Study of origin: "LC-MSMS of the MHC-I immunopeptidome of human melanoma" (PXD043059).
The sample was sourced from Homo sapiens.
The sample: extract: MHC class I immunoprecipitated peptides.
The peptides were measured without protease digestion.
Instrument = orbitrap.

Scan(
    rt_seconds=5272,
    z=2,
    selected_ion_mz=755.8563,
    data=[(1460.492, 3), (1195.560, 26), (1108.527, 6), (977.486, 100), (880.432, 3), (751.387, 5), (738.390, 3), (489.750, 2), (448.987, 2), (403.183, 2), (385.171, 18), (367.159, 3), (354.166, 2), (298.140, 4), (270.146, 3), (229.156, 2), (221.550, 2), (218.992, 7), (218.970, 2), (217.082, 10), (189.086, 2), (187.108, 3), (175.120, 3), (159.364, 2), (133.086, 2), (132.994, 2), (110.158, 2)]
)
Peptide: DTVSMPEFMANLR
How sure: 99%
Modifications: none; Backbone bonds with an ion: 7 of 12; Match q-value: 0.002; From protein: Unconventional myosin-Id (MYO1D, O94832); Position in protein: 18-30; Observed mass: 1509.698 Da; Stretches of unproven order: D1-T2, F8-L12
Assigned peaks:
| m/z | ion |
|---|---|
| 977.486 | y_8 |
| 1195.560 | y_10 |
| 385.171 | b_4-H2O |
| 217.082 | b_2 |
| 1108.527 | y_9 |
| 751.387 | y_6 |
| 298.140 | b_3-H2O |
| 880.432 | y_7 |
| 175.120 | y_1 |
| 187.108 | int(VS) |
| 403.183 | b_4 |
| 189.086 | a_2 |